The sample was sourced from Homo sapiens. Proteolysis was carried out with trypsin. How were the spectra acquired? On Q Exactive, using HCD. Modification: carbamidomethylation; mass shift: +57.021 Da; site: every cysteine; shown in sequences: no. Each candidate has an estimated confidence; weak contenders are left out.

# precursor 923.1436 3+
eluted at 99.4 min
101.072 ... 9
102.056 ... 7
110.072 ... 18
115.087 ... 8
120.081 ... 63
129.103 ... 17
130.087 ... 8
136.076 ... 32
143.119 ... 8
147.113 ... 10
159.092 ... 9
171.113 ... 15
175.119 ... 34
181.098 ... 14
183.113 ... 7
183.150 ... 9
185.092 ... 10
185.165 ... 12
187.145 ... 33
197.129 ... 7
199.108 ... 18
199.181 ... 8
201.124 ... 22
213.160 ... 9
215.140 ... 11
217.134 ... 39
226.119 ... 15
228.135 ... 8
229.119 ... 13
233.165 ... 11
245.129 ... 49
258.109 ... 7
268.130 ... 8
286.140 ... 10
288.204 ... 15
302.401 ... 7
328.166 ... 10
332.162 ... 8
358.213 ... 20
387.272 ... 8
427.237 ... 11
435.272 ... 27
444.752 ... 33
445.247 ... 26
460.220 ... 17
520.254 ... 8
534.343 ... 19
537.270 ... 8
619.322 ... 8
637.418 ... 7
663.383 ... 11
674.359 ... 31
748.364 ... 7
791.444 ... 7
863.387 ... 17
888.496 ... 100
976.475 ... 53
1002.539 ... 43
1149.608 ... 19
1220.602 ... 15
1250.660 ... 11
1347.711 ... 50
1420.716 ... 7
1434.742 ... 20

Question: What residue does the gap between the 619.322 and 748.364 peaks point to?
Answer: Between the peaks lies a gap of 129.042, matching glutamate (E), for which the residue mass is 129.043.

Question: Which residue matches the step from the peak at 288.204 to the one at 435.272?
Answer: With a residue mass of 147.068, phenylalanine (F) matches the gap of 147.068.

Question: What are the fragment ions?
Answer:
175.12	y1
288.20	y2
435.27	y3
534.34	y4
663.38	y5
791.44	y6
888.50	y7
444.75	y7²⁺
1002.54	y8
1149.61	y9
1250.66	y10
1347.71	y11
674.36	y11²⁺
1434.74	y12
520.25	b3
619.32	b4
748.36	b5
863.39	b6
976.48	b7
537.27	b8²⁺
1220.60	b9
1420.72	b11
171.11	internal-PT-CO
181.10	internal-PT-H2O
183.11	internal-LS-H2O
185.09	internal-SP
199.11	internal-PT
201.12	internal-LS
217.13	internal-PF-CO
226.12	internal-PQ
229.12	internal-VE
245.13	internal-PF
258.11	internal-QE
268.13	internal-SPT-H2O
286.14	internal-SPT
358.21	internal-IPF
445.25	internal-PFLS
460.22	internal-PTFN
101.07	immonium Q
102.06	immonium E
120.08	immonium F
136.08	immonium Y

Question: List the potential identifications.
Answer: K(+114.04)NYVEDIPFLSPTFNPQEVFIR, 0.99